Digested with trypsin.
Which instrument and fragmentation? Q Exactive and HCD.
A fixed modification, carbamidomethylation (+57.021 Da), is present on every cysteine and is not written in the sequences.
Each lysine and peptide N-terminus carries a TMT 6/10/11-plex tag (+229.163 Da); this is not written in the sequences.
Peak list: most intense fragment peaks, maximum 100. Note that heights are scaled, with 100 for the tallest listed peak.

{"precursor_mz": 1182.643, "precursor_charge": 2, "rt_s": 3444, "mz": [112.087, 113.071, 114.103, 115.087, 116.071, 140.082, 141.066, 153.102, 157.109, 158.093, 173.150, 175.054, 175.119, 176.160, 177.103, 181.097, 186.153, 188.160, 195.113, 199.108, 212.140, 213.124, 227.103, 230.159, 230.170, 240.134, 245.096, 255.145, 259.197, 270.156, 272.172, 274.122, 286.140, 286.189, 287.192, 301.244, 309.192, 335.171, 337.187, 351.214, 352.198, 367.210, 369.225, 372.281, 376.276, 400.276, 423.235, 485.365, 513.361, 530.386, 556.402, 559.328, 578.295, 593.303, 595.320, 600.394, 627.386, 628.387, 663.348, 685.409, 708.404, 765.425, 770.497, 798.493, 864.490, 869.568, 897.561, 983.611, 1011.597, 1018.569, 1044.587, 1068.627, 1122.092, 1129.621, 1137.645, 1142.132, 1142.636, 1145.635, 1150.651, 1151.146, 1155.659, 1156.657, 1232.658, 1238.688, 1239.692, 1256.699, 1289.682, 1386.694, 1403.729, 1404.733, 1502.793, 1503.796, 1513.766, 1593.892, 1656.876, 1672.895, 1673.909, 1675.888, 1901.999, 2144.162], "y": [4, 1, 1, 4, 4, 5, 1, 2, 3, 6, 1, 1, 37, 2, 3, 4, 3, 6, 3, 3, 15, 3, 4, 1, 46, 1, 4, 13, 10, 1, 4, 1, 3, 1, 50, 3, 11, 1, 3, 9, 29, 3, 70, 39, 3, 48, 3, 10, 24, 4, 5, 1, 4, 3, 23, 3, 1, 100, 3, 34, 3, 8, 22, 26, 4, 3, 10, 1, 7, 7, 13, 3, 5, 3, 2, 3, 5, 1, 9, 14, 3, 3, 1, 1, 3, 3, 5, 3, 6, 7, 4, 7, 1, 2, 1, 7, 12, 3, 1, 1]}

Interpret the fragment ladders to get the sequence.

Neutral mass 2363.271 Da (precursor m/z 1182.643, 2+).

Reading from the C-terminal end, the y series starts at water plus a proton (19.018):
y1 175.119: +156.101 = R
y2 272.172: +97.053 = P
y3 369.225: +97.053 = P
y5 595.320: +226.095 = a gap (could be E + P, in either order)
y6 708.404: +113.084 = L/I
y7 765.425: +57.021 = G
y8 864.490: +99.065 = V
Step from the final y ion to the whole peptide (MH+): 1499.79 = residues left unassigned

b ladder as read from the N-terminus, with a proton (1.007) as the base:
b1 287.192: +286.185 = G with the terminal +229.16
b2 400.276: +113.084 = L/I
b3 513.361: +113.085 = L/I
b4 628.387: +115.026 = D
b5 685.409: +57.022 = G
b6 798.493: +113.084 = L/I
b7 897.561: +99.068 = V
b8 1011.597: +114.036 = N
b9 1068.627: +57.030 = G
b10 1155.659: +87.032 = S
b11 1256.699: +101.040 = T
b 1656.876: +400.177 = residues left unassigned

b 1256.699 plus y 864.490 differs from the neutral mass plus two protons by 244.10 = a gap (could be M(+15.99) + P, in either order)

Partial sequence: GLLDGLVNGST{244.10}VGL{226.095}PPR. Leu and Ile weigh the same, so both are written L.

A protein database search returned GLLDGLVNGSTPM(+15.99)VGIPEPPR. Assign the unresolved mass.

PM(+15.99) accounts for the 244.10 gap (calc. 244.088).
PE accounts for the 226.095 gap (calc. 226.095).
Its calculated mass is 2363.272 Da, and the precursor gives 2363.271.

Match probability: 0.99
Peak labels:
112.087: imm. R-NH3
157.109: y1-H2O
158.093: y1-NH3
175.119: y1
181.097: internal TP-H2O
195.113: internal PP
199.108: internal TP
227.103: internal PE
230.170: tag ion
245.096: internal PM(+15.99)
255.145: y2-NH3
259.197: a1
272.172: y2
286.140: internal LDG
287.192: b1
351.214: y3-H2O
352.198: y3-NH3
369.225: y3
372.281: a2
400.276: b2
485.365: a3
513.361: b3
578.295: y5-NH3
595.320: y5
600.394: a4
628.387: b4
685.409: b5
708.404: y6
765.425: y7
770.497: a6
798.493: b6
864.490: y8
869.568: a7
897.561: b7
983.611: a8
1011.597: b8
1044.587: y10-CH4SO
1068.627: b9
1137.645: b10-H2O
1145.635: y11-CH4SO
1150.651: parent-CH4SO(2+)
1151.146: parent-CH4SO(2+) M+1
1155.659: b10
1156.657: b10 M+1
1232.658: y12-CH4SO
1238.688: b11-H2O
1256.699: b11
1289.682: y13-CH4SO
1403.729: y14-CH4SO
1404.733: y14-CH4SO M+1
1502.793: y15-CH4SO
1503.796: y15-CH4SO M+1
1656.876: b15
1672.895: y17-CH4SO
1673.909: y17-CH4SO M+1